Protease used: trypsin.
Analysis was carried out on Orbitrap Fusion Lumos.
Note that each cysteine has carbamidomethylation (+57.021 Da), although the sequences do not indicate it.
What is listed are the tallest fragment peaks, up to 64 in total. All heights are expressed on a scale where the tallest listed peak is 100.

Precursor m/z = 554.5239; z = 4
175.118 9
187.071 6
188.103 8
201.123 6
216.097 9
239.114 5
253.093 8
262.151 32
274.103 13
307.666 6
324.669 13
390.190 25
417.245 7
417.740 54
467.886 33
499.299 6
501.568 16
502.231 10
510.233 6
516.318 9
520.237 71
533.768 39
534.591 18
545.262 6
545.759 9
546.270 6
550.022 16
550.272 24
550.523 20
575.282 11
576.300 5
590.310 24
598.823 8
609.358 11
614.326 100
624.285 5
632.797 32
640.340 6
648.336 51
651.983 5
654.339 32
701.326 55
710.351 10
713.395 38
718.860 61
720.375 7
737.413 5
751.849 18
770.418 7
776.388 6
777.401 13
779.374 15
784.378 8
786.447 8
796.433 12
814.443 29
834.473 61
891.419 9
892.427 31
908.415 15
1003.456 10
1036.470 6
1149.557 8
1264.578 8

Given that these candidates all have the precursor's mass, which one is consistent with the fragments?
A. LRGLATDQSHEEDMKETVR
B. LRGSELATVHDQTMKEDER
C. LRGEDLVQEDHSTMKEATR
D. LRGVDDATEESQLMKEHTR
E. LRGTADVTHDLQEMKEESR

E, peptide LRGTADVTHDLQEMKEESR. Ion types: b and y; matched: 2 for A, 6 for B, 2 for C, 2 for D and 29 for E.

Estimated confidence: 0.99
Ions assigned: y1 (175.118); internal AD (187.071); internal VT (201.123); internal TH (239.114); internal HD (253.093); y2 (262.151); b6^2 (307.666); y5^2 (324.669); y6^2 (390.190); y11^3 (467.886); b5 (499.299); y12^3 (501.568); internal LQEM (502.231); y4 (520.237); b10^2 (533.768); y13^3 (534.591); precursor-18^4 (550.022); precursor-17^4 (550.272); precursor-17^4 isotope (550.523); y9^2 (575.282); b11^2 (590.310); b6 (614.326); y10-17^2 (624.285); y10^2 (632.797); y5 (648.336); b17^3 (651.983); b12^2 (654.339); y11^2 (701.326); b13-17^2 (710.351); b7 (713.395); b13^2 (718.860); y12^2 (751.849); y6 (779.374); b14^2 (784.378); a8 (786.447); b8-18 (796.433); b8 (814.443); y7 (908.415); y8 (1036.470); y9 (1149.557); y10 (1264.578)